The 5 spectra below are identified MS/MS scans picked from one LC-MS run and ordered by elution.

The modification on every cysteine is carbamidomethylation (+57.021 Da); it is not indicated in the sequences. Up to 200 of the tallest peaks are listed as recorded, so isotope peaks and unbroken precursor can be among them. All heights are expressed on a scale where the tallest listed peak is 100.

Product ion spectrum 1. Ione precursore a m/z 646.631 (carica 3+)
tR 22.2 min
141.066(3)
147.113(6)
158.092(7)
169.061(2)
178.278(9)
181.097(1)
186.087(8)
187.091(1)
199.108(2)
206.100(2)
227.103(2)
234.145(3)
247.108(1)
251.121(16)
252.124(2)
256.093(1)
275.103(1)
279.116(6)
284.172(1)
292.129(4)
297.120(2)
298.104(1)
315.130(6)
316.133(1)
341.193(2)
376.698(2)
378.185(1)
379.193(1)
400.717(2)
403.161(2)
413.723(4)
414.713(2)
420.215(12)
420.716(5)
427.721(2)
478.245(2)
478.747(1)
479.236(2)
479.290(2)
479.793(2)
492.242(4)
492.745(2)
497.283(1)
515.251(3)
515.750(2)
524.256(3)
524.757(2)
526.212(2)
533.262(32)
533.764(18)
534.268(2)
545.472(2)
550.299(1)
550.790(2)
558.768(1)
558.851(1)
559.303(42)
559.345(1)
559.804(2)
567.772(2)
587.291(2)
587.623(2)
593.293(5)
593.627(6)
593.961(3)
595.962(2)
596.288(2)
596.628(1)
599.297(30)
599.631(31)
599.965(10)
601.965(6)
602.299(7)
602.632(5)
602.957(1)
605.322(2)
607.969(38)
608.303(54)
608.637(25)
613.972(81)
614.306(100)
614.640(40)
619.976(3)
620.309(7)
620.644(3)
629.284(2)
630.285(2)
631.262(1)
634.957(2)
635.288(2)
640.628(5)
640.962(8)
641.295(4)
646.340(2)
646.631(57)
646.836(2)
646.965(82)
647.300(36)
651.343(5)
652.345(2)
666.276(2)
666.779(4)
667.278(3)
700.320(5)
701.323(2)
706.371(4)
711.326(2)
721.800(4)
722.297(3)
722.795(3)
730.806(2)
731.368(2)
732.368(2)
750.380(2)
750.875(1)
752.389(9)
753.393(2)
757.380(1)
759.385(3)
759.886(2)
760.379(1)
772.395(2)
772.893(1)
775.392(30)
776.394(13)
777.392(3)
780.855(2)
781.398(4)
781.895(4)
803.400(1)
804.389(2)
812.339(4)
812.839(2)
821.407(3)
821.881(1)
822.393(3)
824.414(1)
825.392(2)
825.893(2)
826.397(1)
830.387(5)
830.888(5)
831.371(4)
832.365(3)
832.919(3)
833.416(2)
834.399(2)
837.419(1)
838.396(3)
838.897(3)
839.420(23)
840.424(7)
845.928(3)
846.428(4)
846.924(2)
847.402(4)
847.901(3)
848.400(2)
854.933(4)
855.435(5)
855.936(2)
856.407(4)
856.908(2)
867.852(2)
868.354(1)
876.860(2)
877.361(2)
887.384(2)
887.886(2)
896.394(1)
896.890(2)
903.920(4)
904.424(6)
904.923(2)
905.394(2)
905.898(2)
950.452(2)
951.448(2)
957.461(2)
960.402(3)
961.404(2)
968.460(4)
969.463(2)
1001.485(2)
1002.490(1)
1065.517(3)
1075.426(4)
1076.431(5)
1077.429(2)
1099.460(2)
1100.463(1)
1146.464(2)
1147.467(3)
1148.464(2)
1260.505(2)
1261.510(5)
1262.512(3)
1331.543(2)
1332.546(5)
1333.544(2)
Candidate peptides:
  MFVRATS(+79.97)PESTSRSSSK (firm, 98%)
Formula: C76H129N24O31PS
Residues whose order the peaks leave open: R4-A5, S12-S15
Assignments: 614.306 (precursor-H3PO4 3+ M+1); 646.965 (precursor 3+ M+1); 613.972 (precursor-H3PO4 3+); 646.631 (precursor 3+); 614.640 (precursor-H3PO4 3+ M+2); 647.300 (precursor 3+ M+2); 533.262 (y10 2+); 775.392 (b7-H3PO4); 839.420 (y8); 533.764 (y10 2+ M+1); 251.121 (a2); 776.394 (b7-H3PO4 M+1); 420.215 (y8 2+); 752.389 (y7); 640.962 (precursor-NH3 3+); 840.424 (y8 M+1); 279.116 (b2); 904.424 (y16 2+ M+1); 147.113 (y1); 640.628 (precursor-H2O 3+); 830.387 (y15 2+); 420.716 (y8 2+ M+1); 651.343 (y6); 855.435 (y16-H3PO4 2+ M+1); 830.888 (y15 2+ M+1); 781.398 (y15-H3PO4 2+); 847.402 (b16-H3PO4 2+); 968.460 (y9); 641.295 (precursor-NH3 3+ M+1); 903.920 (y16 2+); 781.895 (y15-H3PO4 2+ M+1); 854.933 (y16-H3PO4 2+); 706.371 (b6); 821.407 (y8-H2O); 847.901 (b16-H3PO4 2+ M+1); 822.393 (y8-NH3); 524.256 (y10-H2O 2+); 777.392 (b7-H3PO4 M+2); 234.145 (y2); 1065.517 (y10); 904.923 (y16 2+ M+2); 376.698 (y7 2+); 753.393 (y7 M+1); 534.268 (y10 2+ M+2); 605.322 (b5); 969.463 (y9 M+1); 950.452 (y9-H2O); 1001.485 (b9-H3PO4); 887.886 (b16-H2O 2+ M+1); 887.384 (b16-H2O 2+); 1099.460 (b9); 848.400 (b16-H3PO4 2+ M+2); 780.855 (y14 2+); 896.890 (b16 2+ M+1); 524.757 (y10-H2O 2+ M+1); 252.124 (a2 M+1); 855.936 (y16-H3PO4 2+ M+2); 652.345 (y6 M+1); 951.448 (y9-H2O M+1); 567.772 (y11-H3PO4 2+); 1100.463 (b9 M+1); 1002.490 (b9-H3PO4 M+1); 896.394 (b16 2+); 821.881 (y15-NH3 2+); 378.185 (b3)

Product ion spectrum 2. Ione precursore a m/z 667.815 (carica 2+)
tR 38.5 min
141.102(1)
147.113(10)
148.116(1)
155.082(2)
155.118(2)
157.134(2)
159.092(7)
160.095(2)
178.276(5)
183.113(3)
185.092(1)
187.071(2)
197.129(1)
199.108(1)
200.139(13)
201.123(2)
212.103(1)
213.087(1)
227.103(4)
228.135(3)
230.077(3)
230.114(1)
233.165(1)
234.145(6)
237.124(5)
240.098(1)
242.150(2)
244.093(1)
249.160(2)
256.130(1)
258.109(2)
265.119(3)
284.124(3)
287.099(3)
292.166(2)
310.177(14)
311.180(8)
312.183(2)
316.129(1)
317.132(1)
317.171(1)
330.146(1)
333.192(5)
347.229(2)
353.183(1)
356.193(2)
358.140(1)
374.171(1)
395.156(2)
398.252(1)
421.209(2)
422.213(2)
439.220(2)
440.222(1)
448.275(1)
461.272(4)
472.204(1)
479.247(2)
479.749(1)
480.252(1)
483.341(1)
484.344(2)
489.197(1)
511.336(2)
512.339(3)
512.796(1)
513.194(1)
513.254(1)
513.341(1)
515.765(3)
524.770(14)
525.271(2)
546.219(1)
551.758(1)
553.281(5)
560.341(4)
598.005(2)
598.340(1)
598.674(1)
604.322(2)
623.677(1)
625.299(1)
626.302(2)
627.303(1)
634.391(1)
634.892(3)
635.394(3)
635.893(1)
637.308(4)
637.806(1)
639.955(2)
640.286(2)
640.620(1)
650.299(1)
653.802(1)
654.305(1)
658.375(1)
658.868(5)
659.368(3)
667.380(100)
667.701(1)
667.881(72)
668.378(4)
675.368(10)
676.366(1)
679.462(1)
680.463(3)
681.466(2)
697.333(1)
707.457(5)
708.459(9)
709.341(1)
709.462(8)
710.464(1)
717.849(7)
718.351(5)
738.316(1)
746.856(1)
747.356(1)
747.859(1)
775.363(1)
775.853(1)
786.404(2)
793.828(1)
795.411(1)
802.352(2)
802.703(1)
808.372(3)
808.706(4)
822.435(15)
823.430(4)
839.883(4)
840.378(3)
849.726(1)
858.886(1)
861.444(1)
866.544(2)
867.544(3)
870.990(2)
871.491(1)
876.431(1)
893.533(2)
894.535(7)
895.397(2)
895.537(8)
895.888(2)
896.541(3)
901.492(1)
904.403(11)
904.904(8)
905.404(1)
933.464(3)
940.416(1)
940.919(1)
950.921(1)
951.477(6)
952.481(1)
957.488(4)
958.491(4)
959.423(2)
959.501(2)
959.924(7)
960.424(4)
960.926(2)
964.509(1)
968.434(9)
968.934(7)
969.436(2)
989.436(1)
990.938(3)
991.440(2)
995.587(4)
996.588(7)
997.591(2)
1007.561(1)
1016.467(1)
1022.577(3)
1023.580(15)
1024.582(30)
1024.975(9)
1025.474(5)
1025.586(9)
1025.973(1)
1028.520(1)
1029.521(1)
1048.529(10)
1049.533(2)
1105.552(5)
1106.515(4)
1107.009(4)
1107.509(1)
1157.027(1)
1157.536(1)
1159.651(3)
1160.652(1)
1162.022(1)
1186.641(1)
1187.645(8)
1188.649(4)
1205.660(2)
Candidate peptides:
  (+43.01)-GEGPEFDVNLSK (good, 85%)
Formula: C57H87N15O22
From protein: Neuroblast differentiation-associated protein AHNAK (AHNAK, Q09666)
Position in protein: 1013-1024
Species: Homo sapiens
Residues whose order the peaks leave open: G1-E2
Assignments: 822.435 (y7); 524.770 (y9 2+); 147.113 (y1); 675.368 (y6); 1048.529 (y9); 951.477 (y8); 234.145 (y2); 1105.552 (y10); 553.281 (y10 2+); 560.341 (y5); 461.272 (y4); 933.464 (y8-H2O); 287.099 (b3); 284.124 (internal EGP); 230.077 (b2); 515.765 (y9-H2O 2+); 525.271 (y9 2+ M+1); 1049.533 (y9 M+1); 347.229 (y3); 676.366 (y6 M+1); 148.116 (y1 M+1); 374.171 (internal PEF); 952.481 (y8 M+1); 513.194 (b5); 489.197 (internal PEFD)

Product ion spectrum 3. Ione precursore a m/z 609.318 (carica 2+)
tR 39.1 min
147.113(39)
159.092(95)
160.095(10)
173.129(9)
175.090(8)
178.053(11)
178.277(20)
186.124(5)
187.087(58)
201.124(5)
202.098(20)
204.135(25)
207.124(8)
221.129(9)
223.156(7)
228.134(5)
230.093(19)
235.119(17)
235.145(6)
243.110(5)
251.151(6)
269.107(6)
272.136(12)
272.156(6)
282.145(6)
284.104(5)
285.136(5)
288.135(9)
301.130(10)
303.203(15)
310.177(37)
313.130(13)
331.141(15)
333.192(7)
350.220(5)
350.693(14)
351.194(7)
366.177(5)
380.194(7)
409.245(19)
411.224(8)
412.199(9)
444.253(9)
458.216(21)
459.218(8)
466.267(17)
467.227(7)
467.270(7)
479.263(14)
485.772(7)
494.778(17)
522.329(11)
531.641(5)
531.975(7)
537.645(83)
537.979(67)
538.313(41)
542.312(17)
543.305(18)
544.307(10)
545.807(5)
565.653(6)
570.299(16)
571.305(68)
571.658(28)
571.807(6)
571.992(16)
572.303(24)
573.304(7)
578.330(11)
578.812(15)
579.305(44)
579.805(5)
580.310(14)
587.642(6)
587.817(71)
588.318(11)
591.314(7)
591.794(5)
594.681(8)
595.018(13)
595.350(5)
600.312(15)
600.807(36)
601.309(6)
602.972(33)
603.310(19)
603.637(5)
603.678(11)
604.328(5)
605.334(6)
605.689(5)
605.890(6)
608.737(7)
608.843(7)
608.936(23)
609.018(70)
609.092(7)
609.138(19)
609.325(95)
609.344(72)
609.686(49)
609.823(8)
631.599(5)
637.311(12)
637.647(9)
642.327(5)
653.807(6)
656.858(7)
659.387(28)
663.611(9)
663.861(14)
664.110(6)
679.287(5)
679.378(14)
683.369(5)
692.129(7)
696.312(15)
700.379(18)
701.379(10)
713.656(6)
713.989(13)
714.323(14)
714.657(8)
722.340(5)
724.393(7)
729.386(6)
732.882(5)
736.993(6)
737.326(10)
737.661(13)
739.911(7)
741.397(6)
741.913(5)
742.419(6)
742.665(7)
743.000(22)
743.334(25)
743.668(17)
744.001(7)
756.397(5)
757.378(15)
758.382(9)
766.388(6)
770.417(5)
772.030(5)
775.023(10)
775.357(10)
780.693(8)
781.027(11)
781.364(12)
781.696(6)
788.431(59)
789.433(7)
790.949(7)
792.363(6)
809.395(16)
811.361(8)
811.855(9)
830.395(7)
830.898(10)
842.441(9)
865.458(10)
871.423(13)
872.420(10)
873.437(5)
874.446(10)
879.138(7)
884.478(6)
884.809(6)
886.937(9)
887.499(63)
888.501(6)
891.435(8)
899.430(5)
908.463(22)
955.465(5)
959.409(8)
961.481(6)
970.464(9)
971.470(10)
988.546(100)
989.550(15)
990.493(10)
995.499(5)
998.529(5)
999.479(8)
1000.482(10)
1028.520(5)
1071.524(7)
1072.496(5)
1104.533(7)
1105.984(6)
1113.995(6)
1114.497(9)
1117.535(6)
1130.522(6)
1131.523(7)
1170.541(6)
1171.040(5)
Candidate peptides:
  (+43.01)-WTVEHIVYK (good, 85%)
Formula: C58H84N14O15
From protein: DNA mismatch repair protein Mlh1 (MLH1, P40692)
Position in protein: 714-722
Species: Homo sapiens
Residues whose order the peaks leave open: none
Assignments: 988.546 (y8); 159.092 (imm W); 609.325 (precursor 2+); 887.499 (y7); 788.431 (y6); 147.113 (y1); 310.177 (y2); 600.807 (precursor-NH3 2+); 659.387 (y5); 908.463 (b7); 202.098 (a1); 230.093 (b1); 409.245 (y3); 494.778 (y8 2+); 809.395 (b6); 989.550 (y8 M+1); 331.141 (b2); 696.312 (b5); 600.312 (precursor-H2O 2+); 479.263 (internal VEHI); 313.130 (b2-H2O); 522.329 (y4); 160.095 (imm W M+1); 444.253 (y7 2+); 412.199 (b3-H2O); 609.823 (precursor 2+ M+1); 467.227 (internal TVEH); 789.433 (y6 M+1); 1071.524 (b8); 380.194 (internal EHI); 485.772 (y8-H2O 2+); 888.501 (y7 M+1); 601.309 (precursor-NH3 2+ M+1); 770.417 (y6-H2O); 350.220 (internal HIV); 366.177 (internal VEH)

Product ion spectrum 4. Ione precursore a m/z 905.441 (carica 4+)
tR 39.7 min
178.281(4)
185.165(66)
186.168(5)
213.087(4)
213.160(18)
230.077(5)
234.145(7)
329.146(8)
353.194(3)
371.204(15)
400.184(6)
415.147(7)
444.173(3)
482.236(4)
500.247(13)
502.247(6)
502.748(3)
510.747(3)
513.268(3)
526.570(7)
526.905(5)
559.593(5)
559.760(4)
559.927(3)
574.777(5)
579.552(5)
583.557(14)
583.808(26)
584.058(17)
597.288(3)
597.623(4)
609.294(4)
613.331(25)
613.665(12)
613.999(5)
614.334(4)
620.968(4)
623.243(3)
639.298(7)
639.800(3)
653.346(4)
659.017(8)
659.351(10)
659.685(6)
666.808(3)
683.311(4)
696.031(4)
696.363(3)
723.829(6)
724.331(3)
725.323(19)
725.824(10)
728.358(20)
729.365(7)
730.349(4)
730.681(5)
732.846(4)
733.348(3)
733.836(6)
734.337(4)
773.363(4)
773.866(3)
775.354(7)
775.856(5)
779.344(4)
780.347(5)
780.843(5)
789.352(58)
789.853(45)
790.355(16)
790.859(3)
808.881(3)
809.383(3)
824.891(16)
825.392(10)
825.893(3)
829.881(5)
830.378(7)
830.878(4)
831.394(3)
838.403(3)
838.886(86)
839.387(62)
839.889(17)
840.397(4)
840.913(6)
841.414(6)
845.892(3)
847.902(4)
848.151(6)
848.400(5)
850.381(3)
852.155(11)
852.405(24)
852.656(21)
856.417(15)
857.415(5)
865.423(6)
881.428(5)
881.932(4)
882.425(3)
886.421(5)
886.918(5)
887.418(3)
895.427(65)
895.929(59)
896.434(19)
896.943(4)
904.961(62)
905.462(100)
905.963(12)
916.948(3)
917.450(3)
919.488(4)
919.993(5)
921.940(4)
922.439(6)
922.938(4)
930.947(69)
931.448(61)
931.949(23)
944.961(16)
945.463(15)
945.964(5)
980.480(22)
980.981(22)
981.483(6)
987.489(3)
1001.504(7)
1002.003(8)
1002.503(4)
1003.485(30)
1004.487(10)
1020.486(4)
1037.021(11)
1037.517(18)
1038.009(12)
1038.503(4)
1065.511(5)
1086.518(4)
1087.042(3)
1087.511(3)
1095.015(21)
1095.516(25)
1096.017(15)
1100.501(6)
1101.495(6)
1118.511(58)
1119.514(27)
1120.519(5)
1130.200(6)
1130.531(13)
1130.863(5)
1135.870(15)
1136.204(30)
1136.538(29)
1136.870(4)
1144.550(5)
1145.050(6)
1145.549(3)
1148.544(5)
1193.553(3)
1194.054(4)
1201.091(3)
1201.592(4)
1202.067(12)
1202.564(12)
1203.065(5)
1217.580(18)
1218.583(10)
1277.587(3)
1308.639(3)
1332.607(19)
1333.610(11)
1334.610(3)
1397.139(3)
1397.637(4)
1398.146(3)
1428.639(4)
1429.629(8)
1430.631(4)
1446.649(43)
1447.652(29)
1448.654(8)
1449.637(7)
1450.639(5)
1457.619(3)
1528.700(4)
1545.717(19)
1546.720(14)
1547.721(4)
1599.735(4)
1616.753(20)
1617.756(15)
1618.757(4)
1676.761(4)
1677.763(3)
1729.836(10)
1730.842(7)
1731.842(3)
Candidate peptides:
  VIPDSDAHRAGLQEGDQVLAVNDVDFQDIEHSK isolated at M+1 (firm, 99%)
Formula: C154H241N45O56
Residues whose order the peaks leave open: V1-I2, P3-L12, Q13-D16, S32-K33
Assignments: 185.165 (a2); 895.427 (b17 2+); 895.929 (b17 2+ M+1); 1118.511 (y9); 1446.649 (y12); 1136.204 (y31 3+ M+1); 1003.485 (y8); 1447.652 (y12 M+1); 1136.538 (y31 3+ M+2); 1119.514 (y9 M+1); 613.331 (y5); 852.405 (y31 4+ M+1); 852.656 (y31 4+ M+2); 1616.753 (y14); 728.358 (y6); 1545.717 (y13); 896.434 (b17 2+ M+2); 1332.607 (y11); 1217.580 (y10); 1037.517 (b20 2+ M+1); 213.160 (b2); 944.961 (b18 2+); 1135.870 (y31 3+); 371.204 (y3); 856.417 (y7); 1617.756 (y14 M+1); 945.463 (b18 2+ M+1); 1546.720 (y13 M+1); 500.247 (y4); 1038.009 (b20 2+ M+2); 1333.610 (y11 M+1); 1037.021 (b20 2+); 852.155 (y31 4+); 1004.487 (y8 M+1); 1729.836 (y15); 1218.583 (y10 M+1); 1002.003 (b19 2+ M+1); 329.146 (internal VND); 1448.654 (y12 M+2); 1429.629 (y12-NH3); 1730.842 (y15 M+1); 1001.504 (b19 2+); 234.145 (y2); 415.147 (internal PDSD); 729.365 (y6 M+1); 502.247 (y8 2+); 1100.501 (y9-H2O); 723.829 (y12 2+); 1101.495 (y9-H2O M+1); 400.184 (internal GDQV); 865.423 (y15 2+); 230.077 (internal ND); 945.964 (b18 2+ M+2); 186.168 (a2 M+1); 886.918 (b17-H2O 2+ M+1); 1120.519 (y9 M+2); 886.421 (b17-H2O 2+); 857.415 (y7 M+1); 482.236 (y4-H2O); 1136.870 (y31 3+ M+3); 1547.721 (y13 M+2); 1428.639 (y12-H2O); 597.623 (b17 3+ M+1); 1430.631 (y12-NH3 M+1); 213.087 (internal PD); 1201.592 (b23 2+ M+1); 1038.503 (b20 2+ M+3); 609.294 (y10 2+); 1194.054 (y21 2+ M+1); 1618.757 (y14 M+2); 1528.700 (y13-NH3); 896.943 (b17 2+ M+3); 1002.503 (b19 2+ M+2); 614.334 (y5 M+1); 773.363 (y13 2+); 559.760 (y9 2+); 1599.735 (y14-NH3); 887.418 (b17-H2O 2+ M+2); 444.173 (internal NDVD); 808.881 (y14 2+); 1334.610 (y11 M+2); 724.331 (y12 2+ M+1); 773.866 (y13 2+ M+1); 597.288 (b17 3+); 353.194 (y3-H2O); 1193.553 (y21 2+); 809.383 (y14 2+ M+1); 502.748 (y8 2+ M+1); 1731.842 (y15 M+2); 623.243 (internal PDSDAH); 831.394 (b16 2+); 838.403 (y7-H2O); 666.808 (y11 2+); 1201.091 (b23 2+)

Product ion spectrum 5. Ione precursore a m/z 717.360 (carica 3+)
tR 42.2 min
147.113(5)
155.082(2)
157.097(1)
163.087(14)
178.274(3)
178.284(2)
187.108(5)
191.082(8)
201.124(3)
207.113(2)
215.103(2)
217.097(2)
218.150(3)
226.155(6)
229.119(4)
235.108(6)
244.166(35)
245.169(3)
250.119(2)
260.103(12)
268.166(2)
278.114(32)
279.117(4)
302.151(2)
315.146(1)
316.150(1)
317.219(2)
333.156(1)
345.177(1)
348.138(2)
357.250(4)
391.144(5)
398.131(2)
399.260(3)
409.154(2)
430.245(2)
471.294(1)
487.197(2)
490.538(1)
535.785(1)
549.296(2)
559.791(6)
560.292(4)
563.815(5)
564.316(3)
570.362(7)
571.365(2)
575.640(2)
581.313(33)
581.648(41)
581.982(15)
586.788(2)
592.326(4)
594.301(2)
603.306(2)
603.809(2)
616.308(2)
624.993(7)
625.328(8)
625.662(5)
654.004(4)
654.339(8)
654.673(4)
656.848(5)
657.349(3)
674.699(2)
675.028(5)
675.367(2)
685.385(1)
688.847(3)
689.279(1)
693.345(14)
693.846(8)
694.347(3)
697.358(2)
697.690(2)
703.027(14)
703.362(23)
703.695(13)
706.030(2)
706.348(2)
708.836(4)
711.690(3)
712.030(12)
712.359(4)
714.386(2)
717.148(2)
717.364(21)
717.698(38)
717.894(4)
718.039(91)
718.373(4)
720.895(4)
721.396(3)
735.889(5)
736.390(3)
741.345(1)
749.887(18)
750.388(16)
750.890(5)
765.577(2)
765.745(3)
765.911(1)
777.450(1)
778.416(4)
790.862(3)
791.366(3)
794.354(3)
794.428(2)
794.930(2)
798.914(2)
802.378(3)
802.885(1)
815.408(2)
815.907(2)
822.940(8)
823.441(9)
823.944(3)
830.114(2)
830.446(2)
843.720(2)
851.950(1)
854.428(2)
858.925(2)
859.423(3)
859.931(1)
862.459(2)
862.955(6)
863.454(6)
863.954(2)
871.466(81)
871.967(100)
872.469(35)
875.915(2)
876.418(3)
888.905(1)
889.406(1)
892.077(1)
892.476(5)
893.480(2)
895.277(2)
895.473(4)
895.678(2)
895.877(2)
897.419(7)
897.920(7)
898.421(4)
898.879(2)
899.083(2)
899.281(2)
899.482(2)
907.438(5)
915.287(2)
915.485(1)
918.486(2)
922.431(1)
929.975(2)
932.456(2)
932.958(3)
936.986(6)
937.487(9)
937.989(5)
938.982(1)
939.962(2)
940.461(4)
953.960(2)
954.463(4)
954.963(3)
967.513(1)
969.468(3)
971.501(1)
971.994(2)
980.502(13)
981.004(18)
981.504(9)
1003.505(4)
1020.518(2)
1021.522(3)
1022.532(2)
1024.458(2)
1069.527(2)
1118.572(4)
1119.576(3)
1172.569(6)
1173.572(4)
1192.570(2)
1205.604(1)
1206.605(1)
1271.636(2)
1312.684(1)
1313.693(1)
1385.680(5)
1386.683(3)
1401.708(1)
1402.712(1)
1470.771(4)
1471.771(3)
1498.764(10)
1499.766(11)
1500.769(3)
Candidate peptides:
  (+43.01)-FSMPGFKGEGREVDVNLPK (good, 85%)
Formula: C95H148N26O29S
From protein: Neuroblast differentiation-associated protein AHNAK (AHNAK, Q09666)
Position in protein: 1262-1280
Species: Homo sapiens
Residues whose order the peaks leave open: G8-E9, G10-V13
Assignments: 871.967 (y16 2+ M+1); 718.039 (precursor 3+ M+2); 871.466 (y16 2+); 581.648 (y16 3+ M+1); 717.698 (precursor 3+ M+1); 872.469 (y16 2+ M+2); 244.166 (y2); 581.313 (y16 3+); 278.114 (b2); 717.364 (precursor 3+); 981.004 (y18 2+ M+1); 581.982 (y16 3+ M+2); 163.087 (a1); 980.502 (y18 2+); 260.103 (b2-H2O); 823.441 (y15 2+ M+1); 981.504 (y18 2+ M+2); 937.487 (y17 2+ M+1); 191.082 (b1); 625.328 (y17 3+ M+1); 822.940 (y15 2+); 654.339 (y18 3+ M+1); 624.993 (y17 3+); 897.920 (b16 2+ M+1); 897.419 (b16 2+); 570.362 (y5); 226.155 (y2-H2O); 936.986 (y17 2+); 863.454 (y16-NH3 2+ M+1); 862.955 (y16-NH3 2+); 391.144 (b3-H2O); 147.113 (y1); 656.848 (y12 2+); 563.815 (y10 2+); 937.989 (y17 2+ M+2); 625.662 (y17 3+ M+2); 654.004 (y18 3+); 279.117 (b2 M+1); 954.463 (b17 2+ M+1); 898.421 (b16 2+ M+2); 720.895 (y13 2+); 654.673 (y18 3+ M+2); 718.373 (precursor 3+ M+3); 357.250 (y3); 823.944 (y15 2+ M+2); 721.396 (y13 2+ M+1); 245.169 (y2 M+1); 711.690 (precursor-NH3 3+); 564.316 (y10 2+ M+1); 791.366 (b14 2+ M+1); 657.349 (y12 2+ M+1); 790.862 (b14 2+); 954.963 (b17 2+ M+2); 430.245 (internal PGFK); 794.930 (y14 2+ M+1); 794.428 (y14 2+); 863.954 (y16-NH3 2+ M+2); 953.960 (b17 2+); 250.119 (a2); 571.365 (y5 M+1); 1024.458 (b9); 409.154 (b3); 302.151 (internal PGF); 616.308 (internal PGFKGE); 971.994 (y18-H2O 2+ M+1); 862.459 (y16-H2O 2+); 471.294 (y4); 889.406 (b16-NH3 2+ M+1); 685.385 (y6); 1312.684 (y12); 971.501 (y18-H2O 2+); 888.905 (b16-NH3 2+); 1313.693 (y12 M+1)

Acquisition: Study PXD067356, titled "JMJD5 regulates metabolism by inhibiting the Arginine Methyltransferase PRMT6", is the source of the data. Species listed for the study: Homo sapiens and Mus musculus. Conditions of this sample: genotype: JMJD5 catalytically dead mutant. Digest: trypsin. The mass spectrometer used was Orbitrap Fusion Lumos, with HCD as the fragmentation method.